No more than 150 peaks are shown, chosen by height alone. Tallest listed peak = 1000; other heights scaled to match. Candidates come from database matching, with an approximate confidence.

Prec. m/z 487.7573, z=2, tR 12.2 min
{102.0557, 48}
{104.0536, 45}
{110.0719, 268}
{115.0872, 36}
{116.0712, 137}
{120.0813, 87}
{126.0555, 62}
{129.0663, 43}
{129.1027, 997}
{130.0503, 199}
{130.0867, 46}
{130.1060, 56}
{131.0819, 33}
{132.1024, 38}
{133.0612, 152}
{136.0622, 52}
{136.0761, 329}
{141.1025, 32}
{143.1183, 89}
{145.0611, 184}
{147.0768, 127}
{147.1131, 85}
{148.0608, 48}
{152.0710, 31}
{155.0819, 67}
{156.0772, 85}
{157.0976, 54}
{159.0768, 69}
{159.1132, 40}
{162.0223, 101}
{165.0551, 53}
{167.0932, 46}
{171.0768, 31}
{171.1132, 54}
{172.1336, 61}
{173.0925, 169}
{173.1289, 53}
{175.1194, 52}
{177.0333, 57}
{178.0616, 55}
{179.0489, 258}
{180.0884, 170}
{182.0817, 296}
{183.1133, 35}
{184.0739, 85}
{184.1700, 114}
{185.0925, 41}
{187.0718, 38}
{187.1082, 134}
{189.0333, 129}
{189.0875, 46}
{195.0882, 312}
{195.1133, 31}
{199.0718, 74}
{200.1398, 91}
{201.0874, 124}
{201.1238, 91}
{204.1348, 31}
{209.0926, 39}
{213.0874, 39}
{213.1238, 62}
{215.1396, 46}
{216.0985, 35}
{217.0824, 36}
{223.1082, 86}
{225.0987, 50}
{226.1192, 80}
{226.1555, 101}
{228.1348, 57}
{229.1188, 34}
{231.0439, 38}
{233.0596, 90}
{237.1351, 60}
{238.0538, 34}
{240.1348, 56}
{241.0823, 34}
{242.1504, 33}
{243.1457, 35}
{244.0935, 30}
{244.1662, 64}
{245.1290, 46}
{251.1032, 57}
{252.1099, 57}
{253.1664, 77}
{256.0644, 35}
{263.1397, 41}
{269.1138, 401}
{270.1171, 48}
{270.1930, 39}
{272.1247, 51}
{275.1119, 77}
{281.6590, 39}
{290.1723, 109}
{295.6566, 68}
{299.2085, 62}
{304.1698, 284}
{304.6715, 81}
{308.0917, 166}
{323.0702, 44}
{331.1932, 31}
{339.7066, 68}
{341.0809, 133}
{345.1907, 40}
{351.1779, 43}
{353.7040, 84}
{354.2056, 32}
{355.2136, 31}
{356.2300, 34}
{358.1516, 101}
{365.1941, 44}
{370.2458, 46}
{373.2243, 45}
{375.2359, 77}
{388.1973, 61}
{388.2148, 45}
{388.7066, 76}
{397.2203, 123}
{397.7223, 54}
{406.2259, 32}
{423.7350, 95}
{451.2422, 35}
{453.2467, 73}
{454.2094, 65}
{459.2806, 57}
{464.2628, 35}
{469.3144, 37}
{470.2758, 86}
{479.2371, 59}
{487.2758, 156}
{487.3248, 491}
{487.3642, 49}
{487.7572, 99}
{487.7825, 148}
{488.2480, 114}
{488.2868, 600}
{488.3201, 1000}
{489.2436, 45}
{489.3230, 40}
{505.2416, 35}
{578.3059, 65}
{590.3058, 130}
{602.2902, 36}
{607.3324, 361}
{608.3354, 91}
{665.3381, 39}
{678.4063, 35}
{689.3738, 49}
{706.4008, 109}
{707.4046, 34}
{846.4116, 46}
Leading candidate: KNLNHVSY
Confidence: 99%
Modified residues: none
Intensity explained: 25%
Cleavages seen: 7 of 7
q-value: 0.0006
Source protein: Glutamate dehydrogenase 1, mitochondrial (Glud1, P26443)
Position in protein: 444-451
Precursor neutral mass: 973.500 Da
Annotated peaks:
imm H: 110.0719
imm Y: 136.0761
y1: 182.0817
b2-NH3: 226.1192
b2: 243.1457
y2-H2O: 251.1032
y2: 269.1138
y2 isotope: 270.1171
b5-NH3++: 295.6566
b5++: 304.1698
b5++ isotope: 304.6715
b6-NH3++: 345.1907
int(NHV): 351.1779
b6++: 353.7040
b6++ isotope: 354.2056
b3: 356.2300
int(LNH): 365.1941
b7-H2O++: 388.2148
b7-NH3++: 388.7066
b7++: 397.2203
b7++ isotope: 397.7223
b4-NH3: 453.2467
int(LNHV): 464.2628
b4: 470.2758
int(NLNH): 479.2371
p++: 487.7572
y4: 505.2416
b5-NH3: 590.3058
b5: 607.3324
b5 isotope: 608.3354
a6: 678.4063
b6-NH3: 689.3738
b6: 706.4008
b6 isotope: 707.4046
y7: 846.4116

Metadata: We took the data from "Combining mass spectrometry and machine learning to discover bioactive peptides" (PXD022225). Organism of origin: Mus musculus. Measurement was carried out with no protease digestion. The fragmentation method was HCD.